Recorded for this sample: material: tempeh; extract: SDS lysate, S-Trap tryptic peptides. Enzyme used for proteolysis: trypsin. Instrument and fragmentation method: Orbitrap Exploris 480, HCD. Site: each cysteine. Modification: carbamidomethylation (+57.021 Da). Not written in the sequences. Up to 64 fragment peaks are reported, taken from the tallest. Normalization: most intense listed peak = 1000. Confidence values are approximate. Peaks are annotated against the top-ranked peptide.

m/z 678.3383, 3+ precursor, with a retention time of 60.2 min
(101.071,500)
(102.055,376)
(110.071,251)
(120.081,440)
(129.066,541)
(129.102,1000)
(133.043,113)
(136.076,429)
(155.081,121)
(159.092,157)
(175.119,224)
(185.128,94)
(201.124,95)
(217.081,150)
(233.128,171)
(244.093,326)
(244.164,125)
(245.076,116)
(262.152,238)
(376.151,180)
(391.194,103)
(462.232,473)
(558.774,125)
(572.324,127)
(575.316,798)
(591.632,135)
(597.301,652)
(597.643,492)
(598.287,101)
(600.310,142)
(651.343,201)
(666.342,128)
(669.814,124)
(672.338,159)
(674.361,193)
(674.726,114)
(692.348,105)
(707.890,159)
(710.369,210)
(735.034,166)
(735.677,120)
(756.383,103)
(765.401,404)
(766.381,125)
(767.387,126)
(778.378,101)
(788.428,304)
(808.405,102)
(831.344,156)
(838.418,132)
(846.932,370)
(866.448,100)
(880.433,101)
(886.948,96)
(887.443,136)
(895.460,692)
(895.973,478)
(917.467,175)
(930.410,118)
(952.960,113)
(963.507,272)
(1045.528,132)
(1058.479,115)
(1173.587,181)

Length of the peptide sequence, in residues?
18 residues long.

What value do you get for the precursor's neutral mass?
It is 2031.993 Da, since (m/z − 1.00728) × 3 gives that value.

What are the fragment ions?
y1 175.119; y2 262.152; y3 391.194; y4 462.232; y5 575.316; y7 788.428; y8 917.467; y9 1045.528; y10 1173.587; y11^2+ 651.343; y12^2+ 707.890; y13^2+ 765.401; y14^2+ 846.932; y15^2+ 895.460; b2 129.066; b3 244.093; b10^2+ 558.774; y14-NH3^2+ 838.418; y15-NH3^2+ 886.948; a2 101.071; prec-H2O^3+ 672.338; int. LA 185.128; int. ES 217.081; int. DPY 376.151; immonium E 102.055; immonium Y 136.076; y15-NH3^2+ iso1 887.443

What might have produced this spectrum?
{"GADPYDLKQQENVLAESR": "99%"}

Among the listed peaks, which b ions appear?
b2, b3 and b10.

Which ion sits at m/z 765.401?
m/z 765.401, ion y13^2+, the last 13 residues (DLKQQENVLAESR), charge 2+.

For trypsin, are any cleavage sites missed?
missed=1; after K8.

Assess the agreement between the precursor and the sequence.
Calc. m/z 678.3360, error +3.4 ppm.